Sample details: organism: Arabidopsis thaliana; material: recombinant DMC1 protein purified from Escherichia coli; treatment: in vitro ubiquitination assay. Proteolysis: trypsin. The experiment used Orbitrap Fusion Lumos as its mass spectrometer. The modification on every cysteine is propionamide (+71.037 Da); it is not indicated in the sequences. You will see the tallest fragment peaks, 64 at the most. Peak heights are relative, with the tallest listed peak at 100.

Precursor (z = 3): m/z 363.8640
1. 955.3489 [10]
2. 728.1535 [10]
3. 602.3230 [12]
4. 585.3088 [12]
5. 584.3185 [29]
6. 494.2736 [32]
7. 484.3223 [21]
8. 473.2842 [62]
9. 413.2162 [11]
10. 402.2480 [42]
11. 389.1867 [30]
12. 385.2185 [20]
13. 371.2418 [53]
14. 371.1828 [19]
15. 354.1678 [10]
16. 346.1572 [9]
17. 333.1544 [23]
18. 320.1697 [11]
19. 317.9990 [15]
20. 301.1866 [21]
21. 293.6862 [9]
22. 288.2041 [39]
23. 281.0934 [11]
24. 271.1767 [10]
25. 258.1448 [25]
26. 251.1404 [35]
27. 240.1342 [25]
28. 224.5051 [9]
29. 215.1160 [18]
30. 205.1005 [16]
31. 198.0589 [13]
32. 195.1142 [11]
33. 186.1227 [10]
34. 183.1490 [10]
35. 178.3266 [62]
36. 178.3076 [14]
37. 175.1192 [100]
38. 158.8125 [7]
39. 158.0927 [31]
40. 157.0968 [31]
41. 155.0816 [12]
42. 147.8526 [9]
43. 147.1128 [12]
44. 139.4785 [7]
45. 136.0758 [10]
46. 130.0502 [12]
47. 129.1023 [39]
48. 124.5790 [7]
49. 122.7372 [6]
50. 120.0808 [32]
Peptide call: KEMVEANLR, 0.99
Mods: none; Molecular formula: C45H80N14O15S; Calculated mass: 1088.5648 Da; Bonds covered: 7 of 8; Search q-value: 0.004; Neutral mass: 1088.570 Da; Order not shown by the fragments: K1-E2
Ions assigned:
1. 955.3489 [10] = none
2. 728.1535 [10] = none
3. 602.3230 [12] = y5
4. 585.3088 [12] = none
5. 584.3185 [29] = y5-18
6. 494.2736 [32] = none
7. 484.3223 [21] = none
8. 473.2842 [62] = y4
9. 413.2162 [11] = none
10. 402.2480 [42] = y3
11. 389.1867 [30] = b3
12. 385.2185 [20] = y3-17
13. 371.2418 [53] = none
14. 371.1828 [19] = none
15. 354.1678 [10] = none
16. 346.1572 [9] = none
17. 333.1544 [23] = none
18. 320.1697 [11] = none
19. 317.9990 [15] = none
20. 301.1866 [21] = none
21. 293.6862 [9] = none
22. 288.2041 [39] = y2
23. 281.0934 [11] = none
24. 271.1767 [10] = y2-17
25. 258.1448 [25] = b2
26. 251.1404 [35] = none
27. 240.1342 [25] = b2-18
28. 224.5051 [9] = none
29. 215.1160 [18] = none
30. 205.1005 [16] = none
31. 198.0589 [13] = none
32. 195.1142 [11] = none
33. 186.1227 [10] = none
34. 183.1490 [10] = none
35. 178.3266 [62] = none
36. 178.3076 [14] = none
37. 175.1192 [100] = y1
38. 158.8125 [7] = none
39. 158.0927 [31] = y1-17
40. 157.0968 [31] = none
41. 155.0816 [12] = none
42. 147.8526 [9] = none
43. 147.1128 [12] = none
44. 139.4785 [7] = none
45. 136.0758 [10] = none
46. 130.0502 [12] = none
47. 129.1023 [39] = none
48. 124.5790 [7] = none
49. 122.7372 [6] = none
50. 120.0808 [32] = none